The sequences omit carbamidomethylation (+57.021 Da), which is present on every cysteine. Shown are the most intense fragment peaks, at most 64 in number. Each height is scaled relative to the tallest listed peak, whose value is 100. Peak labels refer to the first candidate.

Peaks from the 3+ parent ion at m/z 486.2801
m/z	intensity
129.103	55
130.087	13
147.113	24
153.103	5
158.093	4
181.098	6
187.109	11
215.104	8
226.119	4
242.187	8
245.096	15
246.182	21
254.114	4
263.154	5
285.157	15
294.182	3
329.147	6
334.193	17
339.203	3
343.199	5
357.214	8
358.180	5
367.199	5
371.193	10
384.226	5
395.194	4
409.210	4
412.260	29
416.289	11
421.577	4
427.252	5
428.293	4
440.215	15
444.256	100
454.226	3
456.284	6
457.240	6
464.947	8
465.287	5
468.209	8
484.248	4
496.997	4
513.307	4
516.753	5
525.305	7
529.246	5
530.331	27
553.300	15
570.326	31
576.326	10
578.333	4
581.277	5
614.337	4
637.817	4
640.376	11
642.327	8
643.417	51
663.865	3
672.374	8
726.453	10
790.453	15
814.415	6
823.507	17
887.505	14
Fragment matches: 147.11 is y1, 246.18 is y2, 416.29 is y4, 530.33 is y5, 643.42 is y6, 790.45 is y7, 887.51 is y8, 444.26 is y8^2, 672.37 is y12^2, 242.19 is b2, 357.21 is b3, 456.28 is b4, 570.33 is b5, 334.19 is b6^2, 814.42 is b7, 129.10 is y1-H2O, 130.09 is y1-NH3, 513.31 is y5-NH3, 726.45 is y7-CH4SO, 823.51 is y8-CH4SO, 412.26 is y8-CH4SO^2, 640.38 is y12-CH4SO^2, 663.87 is y12-NH3^2, 339.20 is b3-H2O, 553.30 is b5-NH3, 464.95 is prec-CH4SO^3, 187.11 is int DV-CO, 215.10 is int DV, 245.10 is int PM(ox), 285.16 is int ING, 329.15 is int DVN, 343.20 is int KDV, 358.18 is int PM(ox)I, 384.23 is int NGIV, 457.24 is int KDVN, 529.25 is int PM(ox)ING, 642.33 is int PM(ox)INGI
Candidates: {"IKDVNPM(ox)INGIVK": "very strong, 99%"}
Mods: oxidation on M7
Elemental formula: C64H113N17O19S
Theoretical neutral mass: 1455.8119 Da
Share of listed intensity explained: 81%
From protein: Fatty-acid amide hydrolase 2 (FAAH2, Q6GMR7)
Measured neutral mass: 1455.818 Da
Residues the ladder does not order: G10-I11

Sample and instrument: The biological source of the sample is Homo sapiens. Proteins were cut into peptides with trypsin. The data were collected using HCD fragmentation.